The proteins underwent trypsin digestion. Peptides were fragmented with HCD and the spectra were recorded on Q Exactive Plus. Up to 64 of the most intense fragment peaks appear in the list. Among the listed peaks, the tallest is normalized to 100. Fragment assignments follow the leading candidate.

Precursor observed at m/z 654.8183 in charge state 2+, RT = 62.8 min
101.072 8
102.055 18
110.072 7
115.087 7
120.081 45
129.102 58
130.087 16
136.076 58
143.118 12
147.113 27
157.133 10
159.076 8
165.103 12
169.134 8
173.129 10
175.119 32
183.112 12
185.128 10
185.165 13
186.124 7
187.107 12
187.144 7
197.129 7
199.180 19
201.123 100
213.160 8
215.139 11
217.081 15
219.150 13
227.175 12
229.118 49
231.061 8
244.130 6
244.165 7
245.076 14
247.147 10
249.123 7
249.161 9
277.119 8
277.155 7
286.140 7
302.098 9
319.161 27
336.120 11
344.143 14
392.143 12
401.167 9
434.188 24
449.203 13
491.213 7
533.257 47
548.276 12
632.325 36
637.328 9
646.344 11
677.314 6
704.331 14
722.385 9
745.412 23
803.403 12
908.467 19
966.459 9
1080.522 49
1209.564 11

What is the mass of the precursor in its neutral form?
Computed: 1307.622 Da. Method: (m/z − 1.00728) × 2.

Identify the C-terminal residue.
Residue: lysine (K).

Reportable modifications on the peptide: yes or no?
Yes, the peptide carries deamidation on N9.

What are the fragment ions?
E immonium (102.055), y1-H2O (129.102), y1-NH3 (130.087), Y immonium (136.076), y1 (147.113), internal LV-CO (185.165), a2 (201.123), internal LV (213.160), b2 (229.118), y2-H2O (244.130), internal YL-CO (249.161), internal YL (277.155), b3 (286.140), internal EGD (302.098), y3 (319.161), internal GDY (336.120), b4 (401.167), y4 (434.188), internal GDYL (449.203), y5 (533.257), y6 (632.325), b6 (677.314), y7 (745.412), y8 (908.467), y10 (1080.522), y11 (1209.564)

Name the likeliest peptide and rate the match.
VEGDYLVVN(+0.98)GDK
Estimated confidence: confident

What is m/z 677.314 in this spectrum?
What appears at m/z 677.314 is b6, namely the first 6 residues (VEGDYL), charge 1+.

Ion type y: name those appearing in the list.
y1, y3, y4, y5, y6, y7, y8, y10 and y11.